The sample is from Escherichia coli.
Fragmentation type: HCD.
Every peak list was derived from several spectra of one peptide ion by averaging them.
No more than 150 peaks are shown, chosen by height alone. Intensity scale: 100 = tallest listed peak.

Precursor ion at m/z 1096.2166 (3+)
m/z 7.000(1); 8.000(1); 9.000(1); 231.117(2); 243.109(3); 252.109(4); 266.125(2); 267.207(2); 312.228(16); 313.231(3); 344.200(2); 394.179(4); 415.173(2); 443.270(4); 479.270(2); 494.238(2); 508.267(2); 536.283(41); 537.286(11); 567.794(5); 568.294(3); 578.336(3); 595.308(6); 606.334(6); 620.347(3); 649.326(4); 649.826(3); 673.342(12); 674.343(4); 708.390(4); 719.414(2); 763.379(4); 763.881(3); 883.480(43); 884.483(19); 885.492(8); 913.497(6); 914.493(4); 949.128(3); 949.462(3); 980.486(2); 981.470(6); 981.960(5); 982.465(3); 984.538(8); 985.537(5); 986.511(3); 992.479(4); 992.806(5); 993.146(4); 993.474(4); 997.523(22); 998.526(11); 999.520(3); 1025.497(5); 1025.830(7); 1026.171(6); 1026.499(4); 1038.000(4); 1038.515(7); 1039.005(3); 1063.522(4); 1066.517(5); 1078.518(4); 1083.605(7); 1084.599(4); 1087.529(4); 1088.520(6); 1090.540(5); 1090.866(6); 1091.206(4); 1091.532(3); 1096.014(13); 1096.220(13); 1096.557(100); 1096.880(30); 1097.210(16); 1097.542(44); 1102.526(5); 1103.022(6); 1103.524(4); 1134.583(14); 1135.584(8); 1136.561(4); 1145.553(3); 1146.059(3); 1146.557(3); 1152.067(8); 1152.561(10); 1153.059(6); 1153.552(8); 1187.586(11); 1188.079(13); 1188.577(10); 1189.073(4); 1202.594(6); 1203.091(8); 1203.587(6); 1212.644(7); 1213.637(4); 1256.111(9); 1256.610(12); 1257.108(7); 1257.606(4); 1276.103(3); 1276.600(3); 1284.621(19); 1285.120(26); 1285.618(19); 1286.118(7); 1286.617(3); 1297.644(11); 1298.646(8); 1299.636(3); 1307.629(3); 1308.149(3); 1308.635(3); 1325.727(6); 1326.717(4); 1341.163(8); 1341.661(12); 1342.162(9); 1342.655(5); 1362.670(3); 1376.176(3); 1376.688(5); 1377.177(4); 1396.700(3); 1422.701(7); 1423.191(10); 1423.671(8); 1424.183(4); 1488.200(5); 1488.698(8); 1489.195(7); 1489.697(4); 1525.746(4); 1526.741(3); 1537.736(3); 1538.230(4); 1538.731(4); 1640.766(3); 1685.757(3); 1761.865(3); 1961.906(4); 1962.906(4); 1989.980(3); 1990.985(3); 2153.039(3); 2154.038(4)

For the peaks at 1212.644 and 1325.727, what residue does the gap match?
The distance between the peaks is 113.083, which fits the residue mass of leucine or isoleucine (L/I), 113.084.

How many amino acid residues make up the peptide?
28 residues.

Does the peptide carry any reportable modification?
None.

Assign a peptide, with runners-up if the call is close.
VLVMYLGHAVELGTYDEVYHNPLHPYTR, confident, 99%

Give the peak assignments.
536.283: y4; 673.342: y5; 883.480: y7; 997.523: y8; 1134.583: y9; 567.794: y9++; 1297.644: y10; 649.326: y10++; 1396.700: y11; 1525.746: y12; 763.379: y12++; 1640.766: y13; 1961.906: y16; 981.470: y16++; 1038.000: y17++; 1102.526: y18++; 1152.067: y19++; 1187.586: y20++; 1256.111: y21++; 1284.621: y22++; 1341.163: y23++; 1422.701: y24++; 1488.200: y25++; 992.479: y25+++; 1537.736: y26++; 1025.497: y26+++; 312.228: b3; 443.270: b4; 606.334: b5; 719.414: b6; 913.497: b8; 984.538: b9; 1083.605: b10; 1212.644: b11; 1325.727: b12; 1761.865: b16; 1989.980: b18; 2153.039: b19; 1145.553: b20++; 1202.594: b21++; 1307.629: b23++; 1376.176: b24++; 980.486: y8-NH3; 1276.103: y22-NH3++; 986.511: b18-H2O++; 1136.561: b20-H2O++; 578.336: a5; 885.492: a8; 1090.540: p-NH3+++; 1096.220: p+++; 231.117: internal VM; 252.109: internal HN; 266.125: internal GHA; 344.200: internal LVM; 394.179: internal VMY; 415.173: internal YHN; 313.231: b3 13C; 537.286: y4 13C; 568.294: y9++ 13C; 649.826: y10++ 13C; 674.343: y5 13C; 763.881: y12++ 13C; 884.483: y7 13C; 914.493: b8 13C; 981.960: y16++ 13C; 982.465: y16++ 13C2; 985.537: b9 13C; 992.806: y25+++ 13C; 993.146: y25+++ 13C2; 993.474: y25+++ 13C3; 998.526: y8 13C; 999.520: y8 13C2; 1025.830: y26+++ 13C; 1026.171: y26+++ 13C2; 1026.499: y26+++ 13C3; 1038.515: y17++ 13C; 1039.005: y17++ 13C2; 1084.599: b10 13C; 1090.866: p-NH3+++ 13C; 1091.206: p-NH3+++ 13C2; 1091.532: p-NH3+++ 13C3; 1103.022: y18++ 13C; 1103.524: y18++ 13C2; 1135.584: y9 13C; 1146.059: b20++ 13C; 1146.557: b20++ 13C2; 1152.561: y19++ 13C; 1153.059: y19++ 13C2; 1153.552: y19++ 13C3; 1188.079: y20++ 13C; 1188.577: y20++ 13C2; 1189.073: y20++ 13C3; 1203.091: b21++ 13C; 1203.587: b21++ 13C2; 1213.637: b11 13C; 1256.610: y21++ 13C; 1257.108: y21++ 13C2; 1257.606: y21++ 13C3; 1276.600: y22-NH3++ 13C; 1285.120: y22++ 13C; 1285.618: y22++ 13C2; 1286.118: y22++ 13C3; 1298.646: y10 13C; 1299.636: y10 13C2; 1308.149: b23++ 13C; 1308.635: b23++ 13C2; 1326.717: b12 13C; 1341.661: y23++ 13C; 1342.162: y23++ 13C2; 1342.655: y23++ 13C3; 1376.688: b24++ 13C; 1377.177: b24++ 13C2; 1423.191: y24++ 13C; 1423.671: y24++ 13C2; 1424.183: y24++ 13C3; 1488.698: y25++ 13C; 1489.195: y25++ 13C2; 1489.697: y25++ 13C3; 1526.741: y12 13C; 1538.230: y26++ 13C; 1538.731: y26++ 13C2; 1962.906: y16 13C; 1990.985: b18 13C; 2154.038: b19 13C